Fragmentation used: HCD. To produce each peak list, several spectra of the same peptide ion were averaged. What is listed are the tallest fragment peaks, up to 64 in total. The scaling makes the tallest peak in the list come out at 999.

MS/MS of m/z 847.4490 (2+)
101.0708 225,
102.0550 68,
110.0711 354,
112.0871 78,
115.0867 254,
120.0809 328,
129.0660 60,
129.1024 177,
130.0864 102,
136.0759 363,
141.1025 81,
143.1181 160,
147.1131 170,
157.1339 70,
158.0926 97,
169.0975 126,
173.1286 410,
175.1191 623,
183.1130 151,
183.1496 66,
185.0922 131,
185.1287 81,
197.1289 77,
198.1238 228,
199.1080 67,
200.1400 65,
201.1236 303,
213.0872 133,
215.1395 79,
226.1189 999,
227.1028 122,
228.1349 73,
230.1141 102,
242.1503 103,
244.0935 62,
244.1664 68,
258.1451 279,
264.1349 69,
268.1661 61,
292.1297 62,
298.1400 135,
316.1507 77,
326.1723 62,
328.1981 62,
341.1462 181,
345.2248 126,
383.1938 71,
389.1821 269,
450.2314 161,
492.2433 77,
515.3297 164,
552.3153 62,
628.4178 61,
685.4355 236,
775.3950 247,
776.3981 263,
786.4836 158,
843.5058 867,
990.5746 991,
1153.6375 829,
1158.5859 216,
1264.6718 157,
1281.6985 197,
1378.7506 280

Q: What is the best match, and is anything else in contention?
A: VTDPQYFGTGLGIAVR
Certainty: high

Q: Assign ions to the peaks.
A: 101.0708 (Q immonium), 112.0871 (R-NH3 immonium), 120.0809 (F immonium), 136.0759 (Y immonium), 157.1339 (internal IA-CO), 158.0926 (y(1)-NH3+), 173.1286 (a(2)+), 175.1191 (y(1)+), 183.1130 (b(2)-H2O+), 185.0922 (internal DP-CO), 185.1287 (internal IA), 198.1238 (internal PQ-CO), 201.1236 (b(2)+), 213.0872 (internal DP), 226.1189 (internal PQ), 228.1349 (internal GLG), 242.1503 (internal GIA), 264.1349 (internal QY-CO), 292.1297 (internal QY), 298.1400 (b(3)-H2O+), 316.1507 (b(3)+), 328.1981 (y(3)-NH3+), 341.1462 (internal DPQ), 345.2248 (y(3)+), 389.1821 (internal PQY), 515.3297 (y(5)+), 628.4178 (y(6)+), 685.4355 (y(7)+), 786.4836 (y(8)+), 843.5058 (y(9)+), 990.5746 (y(10)+), 1153.6375 (y(11)+), 1264.6718 (y(12)-NH3+), 1281.6985 (y(12)+), 1378.7506 (y(13)+)

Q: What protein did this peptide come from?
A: ABC transporter arginine-binding protein 1 (artJ, P30860), residues 195 to 210.